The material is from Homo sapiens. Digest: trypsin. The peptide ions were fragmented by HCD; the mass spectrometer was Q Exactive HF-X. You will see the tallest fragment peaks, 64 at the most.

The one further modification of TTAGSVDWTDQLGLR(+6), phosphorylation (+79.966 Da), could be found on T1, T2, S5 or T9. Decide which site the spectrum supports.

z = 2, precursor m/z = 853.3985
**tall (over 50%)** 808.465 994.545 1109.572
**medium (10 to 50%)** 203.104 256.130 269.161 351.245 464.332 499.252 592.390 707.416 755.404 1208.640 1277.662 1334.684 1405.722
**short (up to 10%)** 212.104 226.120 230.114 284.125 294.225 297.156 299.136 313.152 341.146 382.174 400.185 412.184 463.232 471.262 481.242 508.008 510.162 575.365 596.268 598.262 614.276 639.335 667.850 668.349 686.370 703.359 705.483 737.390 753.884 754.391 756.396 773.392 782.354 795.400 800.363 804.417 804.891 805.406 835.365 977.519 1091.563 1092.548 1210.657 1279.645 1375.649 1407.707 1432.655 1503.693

Judged by b2 at 203.104, y12 at 1432.655 and y13 at 1503.693, the fit is to S5 and not to T2. The ion evidence from b2 at 203.104, y12 at 1432.655 and y13 at 1503.693 matches a modified S5 and not a modification on T1. A fit to y7 at 808.465, y8 at 994.545 and y9 at 1109.572 is obtained with S5 and not with T9. Site: S5. Peptide: TTAGS(ph)VDWTDQLGLR(+6).

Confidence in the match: almost certain, 99%
Fragment matches: 294.23 (y2) | 351.25 (y3) | 464.33 (y4) | 592.39 (y5) | 707.42 (y6) | 808.47 (y7) | 994.55 (y8) | 1109.57 (y9) | 1208.64 (y10) | 1375.65 (y11) | 1432.66 (y12) | 1503.69 (y13) | 203.10 (b2) | 575.37 (y5-NH3) | 977.52 (y8-NH3) | 1091.56 (y9-H2O) | 1092.55 (y9-NH3) | 1277.66 (y11-H3PO4) | 639.34 (y11-H3PO4^2+) | 1334.68 (y12-H3PO4) | 667.85 (y12-H3PO4^2+) | 1405.72 (y13-H3PO4) | 703.36 (y13-H3PO4^2+) | 753.88 (y14-H3PO4^2+) | 256.13 (b3-H2O) | 313.15 (b4-H2O) | 400.19 (b5-H3PO4) | 499.25 (b6-H3PO4) | 614.28 (b7-H3PO4) | 800.36 (b8-H3PO4) | 804.42 (precursor-H3PO4^2+) | 212.10 (TAG-H2O internal) | 230.11 (TAG internal) | 668.35 (y12-H3PO4^2+ 13C) | 754.39 (y14-H3PO4^2+ 13C)